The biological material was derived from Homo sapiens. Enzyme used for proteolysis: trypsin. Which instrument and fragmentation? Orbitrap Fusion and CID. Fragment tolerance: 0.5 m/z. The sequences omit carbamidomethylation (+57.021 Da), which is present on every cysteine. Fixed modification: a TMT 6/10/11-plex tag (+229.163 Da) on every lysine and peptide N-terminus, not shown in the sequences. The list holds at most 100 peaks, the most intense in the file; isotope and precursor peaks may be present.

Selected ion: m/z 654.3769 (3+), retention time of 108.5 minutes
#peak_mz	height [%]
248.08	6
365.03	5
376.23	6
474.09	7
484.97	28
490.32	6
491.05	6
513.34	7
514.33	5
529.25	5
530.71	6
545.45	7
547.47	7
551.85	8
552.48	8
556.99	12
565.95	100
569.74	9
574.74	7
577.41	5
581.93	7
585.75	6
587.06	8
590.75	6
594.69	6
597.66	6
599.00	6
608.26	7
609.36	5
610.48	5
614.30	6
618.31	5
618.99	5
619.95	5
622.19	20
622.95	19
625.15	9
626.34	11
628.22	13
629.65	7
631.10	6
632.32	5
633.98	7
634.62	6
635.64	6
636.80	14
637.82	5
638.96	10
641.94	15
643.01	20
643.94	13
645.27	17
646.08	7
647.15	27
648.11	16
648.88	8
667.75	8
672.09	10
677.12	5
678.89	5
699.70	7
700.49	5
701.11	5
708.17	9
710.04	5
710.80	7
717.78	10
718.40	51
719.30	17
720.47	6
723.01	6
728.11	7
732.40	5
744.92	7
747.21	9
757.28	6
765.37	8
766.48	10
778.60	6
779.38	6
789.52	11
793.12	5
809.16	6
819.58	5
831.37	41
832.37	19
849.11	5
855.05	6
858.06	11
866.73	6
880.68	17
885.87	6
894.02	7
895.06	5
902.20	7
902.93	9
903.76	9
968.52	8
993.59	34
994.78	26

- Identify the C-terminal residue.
  Arginine, i.e. R.

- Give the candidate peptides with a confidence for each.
  1. IFYIGGLHIATNSGIR (confidence 0.99)

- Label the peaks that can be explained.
  b8²⁺ 565.95 | y7 718.40 | y8 831.37 | b7 993.59 | y9²⁺ 484.97 | b7 iso1 994.78 | y8 iso1 832.37 | y7 iso1 719.30 | b6 880.68 | b8-H2O²⁺ 556.99 | b4 766.48 | y11²⁺ 569.74 | y9 968.52 | b2 490.32

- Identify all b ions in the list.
  b2, b4, b6, b7 and b8.

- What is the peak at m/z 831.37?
  At m/z 831.37: y8, corresponding to the last 8 residues (IATNSGIR), charge 1+.

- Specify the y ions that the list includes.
  y7, y8, y9 and y11.

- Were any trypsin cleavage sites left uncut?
  None.